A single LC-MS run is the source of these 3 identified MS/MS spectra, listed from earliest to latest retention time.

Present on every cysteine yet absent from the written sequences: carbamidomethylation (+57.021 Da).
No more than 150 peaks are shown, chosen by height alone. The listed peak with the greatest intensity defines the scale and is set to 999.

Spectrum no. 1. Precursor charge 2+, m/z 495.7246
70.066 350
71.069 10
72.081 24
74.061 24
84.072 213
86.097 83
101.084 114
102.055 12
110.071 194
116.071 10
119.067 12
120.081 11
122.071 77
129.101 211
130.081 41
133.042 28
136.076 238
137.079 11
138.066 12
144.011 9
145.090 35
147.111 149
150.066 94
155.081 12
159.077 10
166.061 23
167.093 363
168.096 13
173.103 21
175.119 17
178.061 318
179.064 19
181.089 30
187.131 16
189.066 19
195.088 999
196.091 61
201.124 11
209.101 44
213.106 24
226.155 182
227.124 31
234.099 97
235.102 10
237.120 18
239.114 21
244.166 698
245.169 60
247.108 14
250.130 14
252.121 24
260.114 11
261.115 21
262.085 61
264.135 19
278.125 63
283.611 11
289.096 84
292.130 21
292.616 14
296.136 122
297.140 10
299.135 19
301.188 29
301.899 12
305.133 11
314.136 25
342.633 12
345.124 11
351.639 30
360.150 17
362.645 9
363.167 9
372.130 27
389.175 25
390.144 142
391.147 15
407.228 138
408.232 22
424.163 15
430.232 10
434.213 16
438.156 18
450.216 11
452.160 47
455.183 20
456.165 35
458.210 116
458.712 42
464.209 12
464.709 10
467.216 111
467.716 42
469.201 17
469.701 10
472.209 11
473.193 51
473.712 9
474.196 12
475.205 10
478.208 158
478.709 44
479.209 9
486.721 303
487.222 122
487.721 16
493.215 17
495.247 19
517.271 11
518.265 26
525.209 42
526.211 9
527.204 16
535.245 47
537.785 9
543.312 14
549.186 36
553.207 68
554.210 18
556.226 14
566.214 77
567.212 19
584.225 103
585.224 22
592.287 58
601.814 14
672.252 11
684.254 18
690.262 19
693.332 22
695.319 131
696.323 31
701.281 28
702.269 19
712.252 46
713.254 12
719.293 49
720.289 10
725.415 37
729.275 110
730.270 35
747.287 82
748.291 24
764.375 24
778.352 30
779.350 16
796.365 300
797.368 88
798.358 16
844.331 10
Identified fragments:
immonium P	70.066
immonium P M+1	71.069
immonium T	74.061
immonium H	110.071
y1-H2O	129.101
immonium C(cam)	133.042
immonium Y	136.076
immonium Y M+1	137.079
y1	147.111
a2	167.093
a2 M+1	168.096
b2	195.088
b2 M+1	196.091
y2-H2O	226.155
int(HT)	239.114
y2	244.166
y2 M+1	245.169
int(TC)	262.085
int(QY-CO)	264.135
b3-H2O	278.125
b5-H2O²⁺	283.611
int(CQ)	289.096
int(QY)	292.130
b5²⁺	292.616
b3	296.136
b3 M+1	297.140
int(TCQ)	390.144
int(TCQ) M+1	391.147
y3	407.228
y3 M+1	408.232
b4-H2O	438.156
int(CQY)	452.160
b4	456.165
y7-H2O²⁺	458.210
y7-H2O²⁺ M+1	458.712
y7²⁺	467.216
y7²⁺ M+1	467.716
precursor-H2O²⁺	486.721
precursor-H2O²⁺ M+1	487.222
precursor-H2O²⁺ M+2	487.721
y4-NH3	518.265
int(HTCQ)	527.204
int(TCQY)	553.207
int(TCQY) M+1	554.210
a5	556.226
b5-H2O	566.214
b5-H2O M+1	567.212
b5	584.225
b5 M+1	585.224
y5	695.319
y5 M+1	696.323
a6	719.293
b6-H2O	729.275
b6	747.287
b6 M+1	748.291
y6-H2O	778.352
y6-H2O M+1	779.350
y6	796.365
y6 M+1	797.368
Putative peptide: GHTCQYPK - confident
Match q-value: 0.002
Protein match: Mucin-2 (Muc2, Q80Z19)
Position in protein: 754-761
Organism: Mus musculus

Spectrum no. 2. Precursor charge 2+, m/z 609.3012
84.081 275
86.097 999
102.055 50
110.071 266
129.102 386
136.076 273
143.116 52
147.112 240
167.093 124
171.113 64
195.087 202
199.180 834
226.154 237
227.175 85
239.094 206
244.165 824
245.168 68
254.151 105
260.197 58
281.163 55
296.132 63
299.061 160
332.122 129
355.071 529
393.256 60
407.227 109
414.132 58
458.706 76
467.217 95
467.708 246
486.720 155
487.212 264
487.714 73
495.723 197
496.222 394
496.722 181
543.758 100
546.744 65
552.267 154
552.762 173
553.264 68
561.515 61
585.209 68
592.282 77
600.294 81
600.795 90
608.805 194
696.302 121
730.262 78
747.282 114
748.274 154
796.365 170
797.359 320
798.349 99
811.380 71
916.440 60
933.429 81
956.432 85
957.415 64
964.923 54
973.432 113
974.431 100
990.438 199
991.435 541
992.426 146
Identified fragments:
immonium K-NH3	84.081
immonium L/I	86.097
immonium H	110.071
y1-H2O	129.102
immonium Y	136.076
int(IG-CO)	143.116
y1	147.112
int(GH-CO)	167.093
int(IG)	171.113
int(GH)	195.087
a2	199.180
y2-H2O	226.154
b2	227.175
y2	244.165
y2 M+1	245.168
y3	407.227
y7-H2O²⁺	458.706
y7²⁺	467.708
y8-H2O²⁺	487.212
y8-H2O²⁺ M+1	487.714
y8²⁺	496.222
y8²⁺ M+1	496.722
y9-H2O²⁺	543.758
y9²⁺	552.762
y9²⁺ M+1	553.264
precursor-H2O²⁺	600.294
precursor-NH3²⁺	600.795
y5	696.302
y6	797.359
b7	811.380
b8-H2O	956.432
b8-NH3	957.415
y8-H2O	973.432
y8-H2O M+1	974.431
y8	991.435
Putative peptide: LIGHTCQ(deam)YPK - confident
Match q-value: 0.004
Protein match: Mucin-2 (Muc2, Q80Z19)
Position in protein: 752-761
Organism: Mus musculus

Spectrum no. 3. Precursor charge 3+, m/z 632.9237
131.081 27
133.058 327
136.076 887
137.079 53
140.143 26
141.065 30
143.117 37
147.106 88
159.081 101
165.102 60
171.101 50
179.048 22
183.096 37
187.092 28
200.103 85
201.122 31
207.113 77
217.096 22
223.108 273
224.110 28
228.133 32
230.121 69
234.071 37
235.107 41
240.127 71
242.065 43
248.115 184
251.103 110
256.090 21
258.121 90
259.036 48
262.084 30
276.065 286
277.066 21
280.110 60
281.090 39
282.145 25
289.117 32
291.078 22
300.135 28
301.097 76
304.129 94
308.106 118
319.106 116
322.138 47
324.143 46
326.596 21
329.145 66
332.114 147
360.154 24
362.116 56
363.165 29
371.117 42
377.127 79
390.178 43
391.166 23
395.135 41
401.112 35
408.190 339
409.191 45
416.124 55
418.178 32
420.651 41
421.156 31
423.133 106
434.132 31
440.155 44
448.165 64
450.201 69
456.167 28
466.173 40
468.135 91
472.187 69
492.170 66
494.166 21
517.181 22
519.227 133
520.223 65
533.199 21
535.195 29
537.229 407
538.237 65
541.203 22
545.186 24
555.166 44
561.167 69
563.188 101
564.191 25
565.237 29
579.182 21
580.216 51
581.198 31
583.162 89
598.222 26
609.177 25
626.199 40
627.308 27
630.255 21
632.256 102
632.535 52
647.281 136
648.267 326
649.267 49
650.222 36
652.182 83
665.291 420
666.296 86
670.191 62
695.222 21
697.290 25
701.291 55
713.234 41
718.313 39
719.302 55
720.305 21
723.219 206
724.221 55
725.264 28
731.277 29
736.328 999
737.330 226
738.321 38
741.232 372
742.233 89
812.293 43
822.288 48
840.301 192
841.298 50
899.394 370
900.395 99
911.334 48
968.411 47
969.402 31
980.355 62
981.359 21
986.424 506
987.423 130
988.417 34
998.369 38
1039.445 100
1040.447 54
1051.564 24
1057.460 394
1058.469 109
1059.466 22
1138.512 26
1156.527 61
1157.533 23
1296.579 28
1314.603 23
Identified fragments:
immonium Y	136.076
immonium Y M+1	137.079
int(AQ)	200.103
int(YA-CO)	207.113
int(SY-CO)	223.108
int(SY-CO) M+1	224.110
int(YA)	235.107
int(SY)	251.103
int(CT)	262.084
b2	276.065
b2 M+1	277.066
int(CF-CO)	280.110
int(CSA-H2O)	301.097
int(ASY-H2O)	304.129
int(CF)	308.106
int(CSA)	319.106
int(ASY)	322.138
y5-H2O²⁺	324.143
int(AQE)	329.145
y6-NH3²⁺	360.154
int(YAQ)	363.165
y3-H2O	390.178
y3-NH3	391.166
a3	395.135
y3	408.190
y3 M+1	409.191
int(CSAV)	418.178
b3	423.133
y7²⁺	450.201
int(FCSA)	466.173
int(CFC)	468.135
y4-H2O	519.227
y9-H2O²⁺	520.223
y4	537.229
y4 M+1	538.237
a4	555.166
b4	583.162
y5-H2O	647.281
y5-NH3	648.267
y5-NH3 M+1	649.267
b5-H2O	652.182
y5	665.291
y5 M+1	666.296
b5	670.191
a6	713.234
y6-H2O	718.313
y6-NH3	719.302
y6-NH3 M+1	720.305
b6-H2O	723.219
b6-H2O M+1	724.221
y6	736.328
y6 M+1	737.330
b6	741.232
b6 M+1	742.233
b7-H2O	822.288
b7	840.301
b7 M+1	841.298
y7	899.394
y7 M+1	900.395
b8	911.334
y8-H2O	968.411
b9-H2O	980.355
b9-H2O M+1	981.359
y8	986.424
y8 M+1	987.423
b9	998.369
y9-H2O	1039.445
y9-H2O M+1	1040.447
y9	1057.460
y9 M+1	1058.469
y9 M+2	1059.466
y10-H2O	1138.512
y10	1156.527
y10 M+1	1157.533
y12-H2O	1296.579
y12	1314.603
Putative peptide: DCFCSAVASYAQECTK - confident
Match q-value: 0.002
Protein match: Mucin-2 (Muc2, Q80Z19)
Position in protein: 1087-1102
Organism: Mus musculus

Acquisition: This one is from Mus musculus. Sample conditions: strain: C57BL/6N; material: colonic mucus, MUC2 gel band; genotype: wild type. The protein sample was treated with trypsin for digestion. Instrument | Q Exactive HF.